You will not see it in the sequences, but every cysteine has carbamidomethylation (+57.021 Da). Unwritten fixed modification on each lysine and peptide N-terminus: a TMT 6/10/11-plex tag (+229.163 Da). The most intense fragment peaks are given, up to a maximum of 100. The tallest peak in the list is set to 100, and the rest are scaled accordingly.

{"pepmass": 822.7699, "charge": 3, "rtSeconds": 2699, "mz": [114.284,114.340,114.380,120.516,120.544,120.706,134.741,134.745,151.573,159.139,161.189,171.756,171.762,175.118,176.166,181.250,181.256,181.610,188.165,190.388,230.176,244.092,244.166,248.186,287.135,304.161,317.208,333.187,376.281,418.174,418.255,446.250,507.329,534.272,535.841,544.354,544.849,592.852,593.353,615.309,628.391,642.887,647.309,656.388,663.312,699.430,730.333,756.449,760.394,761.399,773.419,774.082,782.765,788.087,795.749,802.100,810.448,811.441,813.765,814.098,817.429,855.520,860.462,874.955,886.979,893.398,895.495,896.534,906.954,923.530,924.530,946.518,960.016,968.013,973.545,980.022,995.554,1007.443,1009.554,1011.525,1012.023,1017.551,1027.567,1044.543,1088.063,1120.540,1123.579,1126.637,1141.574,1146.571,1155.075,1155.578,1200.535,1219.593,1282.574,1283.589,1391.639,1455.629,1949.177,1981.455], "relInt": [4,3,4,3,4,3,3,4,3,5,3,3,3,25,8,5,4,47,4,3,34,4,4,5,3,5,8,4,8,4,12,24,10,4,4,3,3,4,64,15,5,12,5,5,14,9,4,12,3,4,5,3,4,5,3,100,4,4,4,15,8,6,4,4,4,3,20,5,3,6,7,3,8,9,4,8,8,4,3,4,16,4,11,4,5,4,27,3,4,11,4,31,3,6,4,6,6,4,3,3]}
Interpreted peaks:
  175.118 y1+ +R
  304.161 y2+ +E
  534.272 y4+ +VM
  663.312 y5+ +E
  317.208 b1+ +S
  446.250 b2+ +E
  656.388 b4+ +PI
  507.329 b5++ +K
  535.841 b6++ +G
  593.353 b7++ +D
  287.135 y2-NH3+
  418.174 y3-NH3+
  418.255 a2+
  628.391 a4+
Sequence: SEPIKGDLLNYDEVMER
Probability correct: 99%
Modifications: only the fixed ones; Theoretical neutral mass: 2465.2878 Da; Mass error: +0.0 ppm; Bond coverage: 10 of 16; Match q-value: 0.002; Source protein: Formate acetyltransferase (pflB, A0A9Q6ZEF8); Protein positions: 463-479; Residues whose order the peaks leave open: P3-I4, L8-D12, V14-M15

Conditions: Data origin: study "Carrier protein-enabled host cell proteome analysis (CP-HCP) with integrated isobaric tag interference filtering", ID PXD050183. This sample is of Escherichia coli origin. The sample: strain: DH5-alpha; material: cell lysate digest; medium: LB broth. Proteins were digested with trypsin. Fragmentation by HCD; spectra measured on Orbitrap Fusion.